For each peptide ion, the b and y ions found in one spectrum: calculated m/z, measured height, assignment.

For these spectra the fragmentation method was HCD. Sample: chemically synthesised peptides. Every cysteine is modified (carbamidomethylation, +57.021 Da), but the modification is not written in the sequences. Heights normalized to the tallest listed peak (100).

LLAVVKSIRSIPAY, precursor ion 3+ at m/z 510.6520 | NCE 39
182.081 100% [y1]
227.175 76% [b2]
253.118 8% [y2]
298.213 58% [b3]
350.171 22% [y3]
397.281 15% [b4]
490.834 9% [b9++]
496.349 2% [b5]
517.803 3% [y9++]
534.350 15% [b10++]
567.338 2% [y10++]
590.892 7% [b11++]
639.419 3% [b12++]
652.390 4% [y12++]
706.388 3% [y6]
711.476 1% [b7]
819.472 4% [y7]
906.504 25% [y8]
1034.599 21% [y9]
1067.693 5% [b10]
1133.668 12% [y10]
1180.778 2% [b11]
1232.736 2% [y11]

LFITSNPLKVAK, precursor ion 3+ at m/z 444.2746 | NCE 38
147.113 29% [y1]
218.150 30% [y2]
261.160 62% [b2]
317.218 30% [y3]
328.229 22% [y6++]
385.250 7% [y7++]
428.766 4% [y8++]
445.313 34% [y4]
479.290 10% [y9++]
535.832 3% [y10++]
558.397 13% [y5]
655.450 100% [y6]
769.493 17% [y7]
856.525 31% [y8]
957.573 38% [y9]

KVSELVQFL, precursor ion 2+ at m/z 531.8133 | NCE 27
132.102 33% [y1]
228.171 2% [b2]
279.170 69% [y2]
328.703 15% [b6++]
392.732 16% [b7++]
407.229 10% [y3]
444.245 4% [b4]
466.266 5% [b8++]
506.297 2% [y4]
557.329 28% [b5]
656.398 48% [b6]
784.456 100% [b7]
931.525 38% [b8]

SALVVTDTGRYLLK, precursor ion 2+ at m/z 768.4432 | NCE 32
147.113 12% [y1]
159.076 13% [b2]
260.197 11% [y2]
272.160 100% [b3]
371.229 50% [b4]
373.281 2% [y3]
425.761 2% [y7++]
470.297 8% [b5]
500.775 3% [b10++]
533.798 5% [y9++]
536.344 1% [y4]
583.332 14% [y10++]
632.867 17% [y11++]
689.409 13% [y12++]
724.927 1% [y13++]
749.467 9% [y6]
850.515 34% [y7]
965.541 25% [y8]
1000.542 4% [b10]
1066.589 83% [y9]
1163.605 7% [b11]
1165.658 90% [y10]
1264.726 26% [y11]
1276.690 12% [b12]
1377.810 3% [y12]
1389.774 10% [b13]

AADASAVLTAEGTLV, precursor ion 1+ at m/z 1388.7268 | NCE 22
487.215 7% [b6]
586.283 44% [b7]
589.319 5% [y6]
690.367 22% [y7]
699.367 59% [b8]
800.415 64% [b9]
803.451 32% [y8]
871.452 41% [b10]
902.519 8% [y9]
1000.495 100% [b11]
1057.516 39% [b12]
1158.564 83% [b13]
1271.648 58% [b14]